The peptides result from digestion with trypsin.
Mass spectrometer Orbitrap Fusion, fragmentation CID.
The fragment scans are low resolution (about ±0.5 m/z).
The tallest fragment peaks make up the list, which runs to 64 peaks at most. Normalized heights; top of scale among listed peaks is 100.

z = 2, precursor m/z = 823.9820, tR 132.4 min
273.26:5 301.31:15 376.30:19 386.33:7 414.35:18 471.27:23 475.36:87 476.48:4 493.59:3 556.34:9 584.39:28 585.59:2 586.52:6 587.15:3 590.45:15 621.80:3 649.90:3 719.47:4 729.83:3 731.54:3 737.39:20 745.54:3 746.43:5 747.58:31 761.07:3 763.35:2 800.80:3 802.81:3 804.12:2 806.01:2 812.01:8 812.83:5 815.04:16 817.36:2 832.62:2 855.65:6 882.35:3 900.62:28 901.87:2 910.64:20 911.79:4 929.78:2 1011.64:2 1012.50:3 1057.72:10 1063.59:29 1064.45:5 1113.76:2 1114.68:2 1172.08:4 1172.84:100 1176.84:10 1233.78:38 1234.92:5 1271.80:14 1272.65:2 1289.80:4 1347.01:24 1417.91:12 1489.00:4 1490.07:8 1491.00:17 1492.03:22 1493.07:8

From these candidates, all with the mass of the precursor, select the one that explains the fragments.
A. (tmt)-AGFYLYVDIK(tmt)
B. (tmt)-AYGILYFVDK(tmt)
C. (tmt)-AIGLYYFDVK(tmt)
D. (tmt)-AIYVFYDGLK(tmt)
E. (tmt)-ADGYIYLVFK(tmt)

(C)

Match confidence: 99%
Peak assignments: a1 273.26, b1 301.31, y1 376.30, a2 386.33, b2 414.35, b3 471.27, y2 475.36, y2 iso1 476.48, a4 556.34, b4 584.39, b4 iso1 585.59, y3 590.45, y4 737.39, b5 747.58, precursor-H2O++ 815.04, y5 900.62, b6 910.64, b6 iso1 911.79, b7 1057.72, y6 1063.59, y6 iso1 1064.45, b8 1172.84, y7 1176.84, y8 1233.78, y8 iso1 1234.92, b9 1271.80, b9 iso1 1272.65, y9 1347.01